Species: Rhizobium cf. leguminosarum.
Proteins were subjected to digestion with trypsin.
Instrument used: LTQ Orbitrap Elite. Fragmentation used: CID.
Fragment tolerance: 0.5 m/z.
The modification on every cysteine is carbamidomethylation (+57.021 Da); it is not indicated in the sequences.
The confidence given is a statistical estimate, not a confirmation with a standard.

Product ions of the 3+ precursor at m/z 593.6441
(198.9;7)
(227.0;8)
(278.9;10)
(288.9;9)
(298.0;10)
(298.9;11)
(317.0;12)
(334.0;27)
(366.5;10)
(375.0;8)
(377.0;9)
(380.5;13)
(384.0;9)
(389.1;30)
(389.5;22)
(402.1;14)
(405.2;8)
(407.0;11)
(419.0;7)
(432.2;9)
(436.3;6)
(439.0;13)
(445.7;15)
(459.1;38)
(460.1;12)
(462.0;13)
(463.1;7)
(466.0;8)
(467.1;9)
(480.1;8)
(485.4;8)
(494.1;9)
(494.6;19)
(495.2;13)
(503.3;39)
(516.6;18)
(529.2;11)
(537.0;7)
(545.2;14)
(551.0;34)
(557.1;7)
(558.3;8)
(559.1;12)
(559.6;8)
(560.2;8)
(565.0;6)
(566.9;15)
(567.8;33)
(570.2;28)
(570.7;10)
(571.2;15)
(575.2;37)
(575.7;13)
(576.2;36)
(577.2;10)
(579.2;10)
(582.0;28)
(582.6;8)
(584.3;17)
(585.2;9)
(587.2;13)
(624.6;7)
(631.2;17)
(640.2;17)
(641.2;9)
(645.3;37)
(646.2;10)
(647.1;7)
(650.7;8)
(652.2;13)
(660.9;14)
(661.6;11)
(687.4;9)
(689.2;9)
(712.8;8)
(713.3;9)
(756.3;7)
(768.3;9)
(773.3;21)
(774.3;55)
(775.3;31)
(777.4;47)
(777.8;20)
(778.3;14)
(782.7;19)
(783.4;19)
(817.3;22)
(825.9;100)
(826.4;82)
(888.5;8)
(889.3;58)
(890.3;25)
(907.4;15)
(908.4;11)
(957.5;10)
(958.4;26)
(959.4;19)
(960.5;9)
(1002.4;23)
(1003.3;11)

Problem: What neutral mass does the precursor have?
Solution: Neutral mass: 1777.910 Da; formula: (m/z − 1.00728) × 3.

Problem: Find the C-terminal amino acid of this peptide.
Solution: Arginine, R.

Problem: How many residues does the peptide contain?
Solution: Residues: 16.

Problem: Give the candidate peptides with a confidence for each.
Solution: KPETLAHIDEWGLGGR (99%)

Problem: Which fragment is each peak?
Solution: y4 = 402.1 | y5 = 459.1 | y6 = 645.3 | y7 = 774.3 | y8 = 889.3 | y9 = 1002.4 | y10²⁺ = 570.2 | y13²⁺ = 712.8 | y15²⁺ = 825.9 | y15³⁺ = 551.0 | b6 = 640.2 | b7²⁺ = 389.1 | b9²⁺ = 503.3 | b10²⁺ = 567.8 | b11²⁺ = 660.9 | b12²⁺ = 689.2 | y7-H2O = 756.3 | y14²⁺ or b7 = 777.4 | y5+i = 460.1 | b6+i = 641.2 | y6+i = 646.2 | y7+i = 775.3 | y8+i = 890.3 | y9+i = 1003.3

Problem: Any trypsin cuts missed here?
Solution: The peptide contains none.